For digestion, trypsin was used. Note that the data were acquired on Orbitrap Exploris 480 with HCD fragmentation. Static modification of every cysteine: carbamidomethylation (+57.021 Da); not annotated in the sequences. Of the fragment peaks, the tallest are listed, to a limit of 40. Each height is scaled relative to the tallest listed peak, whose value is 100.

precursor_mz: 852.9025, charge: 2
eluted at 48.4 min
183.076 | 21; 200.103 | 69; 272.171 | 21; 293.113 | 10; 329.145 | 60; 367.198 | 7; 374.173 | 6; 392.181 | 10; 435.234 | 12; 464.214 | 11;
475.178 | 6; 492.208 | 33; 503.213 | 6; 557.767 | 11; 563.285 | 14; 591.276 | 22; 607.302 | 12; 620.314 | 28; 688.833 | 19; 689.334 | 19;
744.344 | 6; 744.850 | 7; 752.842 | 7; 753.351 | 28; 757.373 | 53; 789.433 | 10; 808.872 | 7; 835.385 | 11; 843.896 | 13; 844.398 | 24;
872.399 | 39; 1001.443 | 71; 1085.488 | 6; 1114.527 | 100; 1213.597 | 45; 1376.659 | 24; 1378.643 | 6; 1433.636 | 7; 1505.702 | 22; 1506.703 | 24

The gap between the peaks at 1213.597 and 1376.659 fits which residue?
The gap comes to 163.062. The residue that fits is tyrosine (Y), residue mass 163.063.

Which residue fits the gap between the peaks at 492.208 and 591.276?
The interval measures 99.068 and matches valine (V), residue mass 99.068.

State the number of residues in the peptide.
It contains 14 residues.

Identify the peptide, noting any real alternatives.
1. AQEYVIEDHGQYPR - 99%

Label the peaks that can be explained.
{"272.171": "y2 +PR", "435.234": "y3 +Y", "620.314": "y5 +GQ", "757.373": "y6 +H", "872.399": "y7 +D", "1001.443": "y8 +E", "1114.527": "y9 +I", "557.767": "y9++", "1213.597": "y10 +V", "607.302": "y10++", "1376.659": "y11 +Y", "688.833": "y11++", "1505.702": "y12 +E", "753.351": "y12++", "200.103": "b2 +AQ", "329.145": "b3 +E", "492.208": "b4 +Y", "591.276": "b5 +V", "1085.488": "b9", "1433.636": "b12 +GQY", "744.344": "y12-H2O++", "808.872": "y13-NH3++", "183.076": "b2-NH3", "475.178": "b4-NH3", "464.214": "a4", "563.285": "a5", "843.896": "precursor-H2O++", "293.113": "int. EY", "374.173": "int. EYV-H2O", "392.181": "int. EYV", "689.334": "y11++ M+1", "744.850": "y12-H2O++ M+1", "844.398": "precursor-H2O++ M+1", "1506.703": "y12 M+1"}

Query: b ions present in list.
b2, b3, b4, b5, b9 and b12.